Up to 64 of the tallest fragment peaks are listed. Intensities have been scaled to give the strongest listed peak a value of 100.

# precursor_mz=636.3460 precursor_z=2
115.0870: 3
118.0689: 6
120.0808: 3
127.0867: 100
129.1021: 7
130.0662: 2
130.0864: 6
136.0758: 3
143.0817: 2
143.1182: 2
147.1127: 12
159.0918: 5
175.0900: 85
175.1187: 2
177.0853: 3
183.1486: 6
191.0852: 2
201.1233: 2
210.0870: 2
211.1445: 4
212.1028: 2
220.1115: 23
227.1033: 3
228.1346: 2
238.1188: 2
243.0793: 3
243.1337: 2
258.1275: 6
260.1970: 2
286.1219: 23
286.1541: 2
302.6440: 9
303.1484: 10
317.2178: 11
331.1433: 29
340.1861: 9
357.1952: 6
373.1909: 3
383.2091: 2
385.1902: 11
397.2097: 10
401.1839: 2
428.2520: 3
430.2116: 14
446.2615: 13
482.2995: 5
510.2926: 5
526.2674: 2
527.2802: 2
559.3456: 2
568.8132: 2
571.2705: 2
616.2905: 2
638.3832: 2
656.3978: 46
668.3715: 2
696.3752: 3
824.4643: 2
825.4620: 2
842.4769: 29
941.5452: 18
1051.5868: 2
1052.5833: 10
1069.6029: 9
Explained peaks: 147.1127 [y1 +K], 260.1970 [y2 +L], 317.2178 [y3 +G], 446.2615 [y4 +E], 842.4769 [y8], 373.1909 [b3 +S[-18.0106]FR], 430.2116 [b4 +G], 527.2802 [b5 +P], 129.1021 [y1-H2O], 130.0864 [y1-NH3], 428.2520 [y4-H2O], 824.4643 [y8-H2O], 340.1861 [b7-H2O²⁺], 120.0808 [immonium F], 825.4620 [y8-H2O+i]
Potential peptides:
* S[-18.0106]FRGPGLEEGLK: 80%
* SFRGPGLE[-18.0106]EGLK: 5%
Same sequence; the site is what is uncertain.
Source protein: 3-deoxy-8-phosphooctulonate synthase (LOC100832198, I1ITK2) | Location: 67-78 | Protein's organism: Brachypodium distachyon

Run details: The sample is from Brachypodium distachyon. The protease here was trypsin. Spectra were recorded on Q Exactive HF using HCD fragmentation.